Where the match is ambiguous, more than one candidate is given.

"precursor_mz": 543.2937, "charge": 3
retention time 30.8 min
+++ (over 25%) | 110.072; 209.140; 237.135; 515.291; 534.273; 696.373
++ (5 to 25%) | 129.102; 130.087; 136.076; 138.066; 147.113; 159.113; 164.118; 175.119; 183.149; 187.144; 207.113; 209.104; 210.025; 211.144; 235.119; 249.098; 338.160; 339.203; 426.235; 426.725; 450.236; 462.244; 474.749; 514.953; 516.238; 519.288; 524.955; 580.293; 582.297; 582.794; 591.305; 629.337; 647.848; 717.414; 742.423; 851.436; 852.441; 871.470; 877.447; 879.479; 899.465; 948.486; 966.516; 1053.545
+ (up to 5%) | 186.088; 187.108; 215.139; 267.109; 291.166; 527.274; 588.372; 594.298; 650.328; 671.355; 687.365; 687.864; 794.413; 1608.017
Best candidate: HVPLQSSHLNPATAR (prob. 0.99)
Mass error: +0.1 ppm
Bond coverage: 10 of 14
Order not shown by the fragments: H1-V2, P11-A14
Peak annotations: 175.119 [y1+ +R]; 515.291 [y5+]; 629.337 [y6+ +N]; 742.423 [y7+ +L]; 879.479 [y8+ +H]; 966.516 [y9+ +S]; 1053.545 [y10+ +S]; 527.274 [y10++]; 591.305 [y11++ +Q]; 647.848 [y12++ +L]; 696.373 [y13++ +P]; 237.135 [b2+ +HV]; 474.749 [y9-H2O++]; 582.297 [y11-H2O++]; 582.794 [y11-NH3++]; 687.365 [y13-H2O++]; 687.864 [y13-NH3++]; 209.140 [a2+]; 183.149 [int(PL-CO)]; 211.144 [int(PL)]; 339.203 [int(PLQ)]; 426.235 [int(PLQS)]; 462.244 [int(HLNP)]; 650.328 [int(PLQSSH)]; 110.072 [Imm-H]

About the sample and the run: The sample was obtained from Phaffia rhodozyma. Recorded for this sample: strain: CBS 6938; genotype: wild type; material: cells; time: 12 h culture; extract: K-ε-GG ubiquitin remnant peptide enrichment. Proteolysis: trypsin. Instrument: Q Exactive HF-X (fragmentation by HCD).